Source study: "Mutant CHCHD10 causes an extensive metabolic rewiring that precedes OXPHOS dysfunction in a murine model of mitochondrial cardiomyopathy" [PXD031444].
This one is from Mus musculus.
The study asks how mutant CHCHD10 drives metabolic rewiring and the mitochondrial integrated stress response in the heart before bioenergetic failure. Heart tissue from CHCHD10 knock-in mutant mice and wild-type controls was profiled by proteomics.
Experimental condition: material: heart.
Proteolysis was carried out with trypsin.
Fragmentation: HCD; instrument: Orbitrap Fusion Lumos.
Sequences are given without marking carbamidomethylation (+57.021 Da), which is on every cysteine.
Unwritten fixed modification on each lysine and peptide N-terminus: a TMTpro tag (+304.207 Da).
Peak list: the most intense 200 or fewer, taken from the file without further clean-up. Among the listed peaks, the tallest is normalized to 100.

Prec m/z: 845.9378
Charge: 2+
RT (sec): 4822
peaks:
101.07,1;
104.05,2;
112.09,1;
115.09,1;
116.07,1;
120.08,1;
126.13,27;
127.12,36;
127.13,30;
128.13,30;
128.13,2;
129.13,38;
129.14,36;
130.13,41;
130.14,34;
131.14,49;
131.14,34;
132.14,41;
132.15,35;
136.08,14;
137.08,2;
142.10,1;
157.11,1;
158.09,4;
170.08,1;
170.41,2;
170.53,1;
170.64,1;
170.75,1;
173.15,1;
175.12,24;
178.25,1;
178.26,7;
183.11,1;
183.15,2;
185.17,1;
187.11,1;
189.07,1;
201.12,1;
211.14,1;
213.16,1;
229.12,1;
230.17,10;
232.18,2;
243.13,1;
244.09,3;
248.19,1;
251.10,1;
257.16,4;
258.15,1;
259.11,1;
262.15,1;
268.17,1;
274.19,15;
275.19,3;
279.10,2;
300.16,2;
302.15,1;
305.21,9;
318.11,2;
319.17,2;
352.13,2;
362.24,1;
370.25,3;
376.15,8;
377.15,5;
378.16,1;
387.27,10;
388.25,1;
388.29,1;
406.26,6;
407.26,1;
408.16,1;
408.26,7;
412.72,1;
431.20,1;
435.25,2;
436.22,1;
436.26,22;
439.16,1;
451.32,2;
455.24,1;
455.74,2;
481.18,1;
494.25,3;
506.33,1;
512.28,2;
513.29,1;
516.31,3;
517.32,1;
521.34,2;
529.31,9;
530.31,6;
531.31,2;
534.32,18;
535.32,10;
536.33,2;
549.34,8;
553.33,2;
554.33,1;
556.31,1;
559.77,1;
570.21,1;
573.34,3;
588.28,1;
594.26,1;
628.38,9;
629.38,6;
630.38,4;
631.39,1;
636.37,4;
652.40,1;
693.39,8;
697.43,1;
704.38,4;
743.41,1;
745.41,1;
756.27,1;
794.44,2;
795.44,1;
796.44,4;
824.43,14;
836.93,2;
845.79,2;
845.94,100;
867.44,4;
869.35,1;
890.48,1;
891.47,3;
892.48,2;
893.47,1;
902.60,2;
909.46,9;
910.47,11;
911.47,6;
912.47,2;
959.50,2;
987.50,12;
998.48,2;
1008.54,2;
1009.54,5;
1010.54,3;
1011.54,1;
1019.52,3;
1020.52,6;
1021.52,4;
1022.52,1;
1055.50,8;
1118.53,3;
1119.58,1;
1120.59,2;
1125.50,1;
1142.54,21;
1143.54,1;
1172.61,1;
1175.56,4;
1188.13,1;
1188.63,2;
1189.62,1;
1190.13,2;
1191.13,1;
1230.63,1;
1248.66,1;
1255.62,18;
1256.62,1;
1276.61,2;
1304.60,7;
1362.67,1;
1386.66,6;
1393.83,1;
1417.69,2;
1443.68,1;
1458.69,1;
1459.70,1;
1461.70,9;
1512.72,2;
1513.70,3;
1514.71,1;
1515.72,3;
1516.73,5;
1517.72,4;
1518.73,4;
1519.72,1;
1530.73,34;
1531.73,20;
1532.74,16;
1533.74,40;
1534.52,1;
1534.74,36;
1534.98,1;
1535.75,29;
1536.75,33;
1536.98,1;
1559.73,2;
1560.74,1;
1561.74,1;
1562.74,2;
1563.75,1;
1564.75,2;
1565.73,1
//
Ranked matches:
* MISGMYMGELVR, 0.99
PTMs: only the fixed ones | Theoretical neutral mass: 1689.8577 Da | Mass error: +2.0 ppm | Share of listed intensity explained: 61% | Bond coverage: 11 of 11 | Protein match: Hexokinase-2 (Hk2, O08528) | Organism: Mus musculus | Order not shown by the fragments: none
Interpreted peaks:
- 175.12: y1
- 274.19: y2
- 387.27: y3
- 516.31: y4
- 573.34: y5
- 704.38: y6
- 867.44: y7
- 998.48: y8
- 1055.50: y9
- 1142.54: y10
- 1255.62: y11
- 436.26: b1
- 549.34: b2
- 636.37: b3
- 693.39: b4
- 824.43: b5
- 987.50: b6
- 1118.53: b7
- 1175.56: b8
- 1304.60: b9
- 1417.69: b10
- 157.11: y1-H2O
- 158.09: y1-NH3
- 257.16: y2-NH3
- 370.25: y3-NH3
- 556.31: y5-NH3
- 1125.50: y10-NH3
- 408.26: a1
- 521.34: a2
- 796.44: a5
- 959.50: a6
- 1276.61: a9
- 836.93: precursor-H2O(2+)
- 845.94: precursor(2+)
- 183.11: internal-IS-H2O
- 185.17: internal-LV-CO
- 189.07: internal-GM
- 201.12: internal-IS
- 213.16: internal-LV
- 243.13: internal-EL
- 258.15: internal-ISG
- 300.16: internal-GEL
- 318.11: internal-MGE
- 352.13: internal-GMY
- 431.20: internal-MGEL
- 439.16: internal-SGMY
- 481.18: internal-YMGE
- 104.05: imm M
- 112.09: imm R-NH3
- 136.08: imm Y
- 305.21: intact tag
- 126.13: reporter ion
- 127.12: reporter ion
- 127.13: reporter ion
- 128.13: reporter ion
- 128.13: reporter ion
- 129.13: reporter ion
- 129.14: reporter ion
- 130.13: reporter ion
- 130.14: reporter ion
- 131.14: reporter ion
- 131.14: reporter ion
- 132.14: reporter ion
- 132.15: reporter ion
- 137.08: imm Y M+1
- 275.19: y2 M+1
- 517.32: y4 M+1
- 1143.54: y10 M+1
- 1256.62: y11 M+1
Another precursor seems to contribute: TQPYDVYDQVEFDVPIGSR (3+), giving y2 262.15, y3 319.17, y5 529.31, b2 534.32, y6 628.38, y7 743.41, b4 794.44, y8 890.48, b5 909.46, b6 1008.54, y9 1019.52